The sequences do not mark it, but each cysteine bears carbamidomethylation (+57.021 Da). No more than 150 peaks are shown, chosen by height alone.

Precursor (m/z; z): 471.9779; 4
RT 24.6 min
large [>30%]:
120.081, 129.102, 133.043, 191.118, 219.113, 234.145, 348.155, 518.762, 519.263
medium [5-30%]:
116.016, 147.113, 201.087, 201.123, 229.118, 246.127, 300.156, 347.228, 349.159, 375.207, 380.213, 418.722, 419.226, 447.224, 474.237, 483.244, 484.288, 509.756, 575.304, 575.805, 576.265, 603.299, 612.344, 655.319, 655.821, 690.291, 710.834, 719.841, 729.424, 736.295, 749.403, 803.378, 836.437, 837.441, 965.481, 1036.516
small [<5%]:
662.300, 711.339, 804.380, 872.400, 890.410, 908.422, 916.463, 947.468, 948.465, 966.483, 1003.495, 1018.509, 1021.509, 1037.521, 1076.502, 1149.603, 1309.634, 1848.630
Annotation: [(147.113, "y1 +K"), (234.145, "y2 +S"), (347.228, "y3 +L"), (484.288, "y4 +H"), (612.344, "y5 +Q"), (749.403, "y6 +H"), (375.207, "y6^2+"), (836.437, "y7 +S"), (418.722, "y7^2+"), (965.481, "y8 +E"), (483.244, "y8^2+"), (1036.516, "y9 +A"), (518.762, "y9^2+"), (1149.603, "y10 +L"), (575.304, "y10^2+"), (1309.634, "y11 +C"), (655.319, "y11^2+"), (719.841, "y12^2+ +E"), (219.113, "b2 +FA"), (348.155, "b3 +E"), (447.224, "b4 +V"), (576.265, "b5 +E"), (736.295, "b6 +C"), (129.102, "y1-18"), (947.468, "y8-18"), (474.237, "y8-18^2+"), (1018.509, "y9-18"), (509.756, "y9-18^2+"), (710.834, "y12-18^2+"), (191.118, "a2"), (419.226, "a4"), (201.087, "int AE"), (201.123, "int LS"), (229.118, "int EV"), (300.156, "int AEV"), (120.081, "immonium F"), (133.043, "immonium C(cam)"), (349.159, "b3 iso1"), (519.263, "y9^2+ iso1"), (575.805, "y10^2+ iso1"), (655.821, "y11^2+ iso1"), (711.339, "y12-18^2+ iso1"), (837.441, "y7 iso1"), (948.465, "y8-18 iso1"), (966.483, "y8 iso1"), (1037.521, "y9 iso1")]
Likeliest peptide: FAEVECLAESHQHLSK 0.99
Theoretical neutral mass: 1883.8836 Da; Error: -0.6 ppm; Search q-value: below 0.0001; Source protein: Chromodomain-helicase-DNA-binding protein 4 (CHD4, Q14839); Residues: 1822-1837; Order taken from the database: F1-A2

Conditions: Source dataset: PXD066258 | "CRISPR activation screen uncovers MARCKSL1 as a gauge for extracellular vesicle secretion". The sample analysed here came from Homo sapiens. The study asks how cells balance plasma membrane budding and late endosome fusion in extracellular vesicle release, following up a CRISPRa screen that identified MARCKSL1 as a regulator of CD63 surface display. These runs are gel bands from TurboID proximity biotinylation pull-downs used to find MARCKSL1 interaction partners in human cells. Proteins were cut into peptides with trypsin. Fragmentation technique: HCD.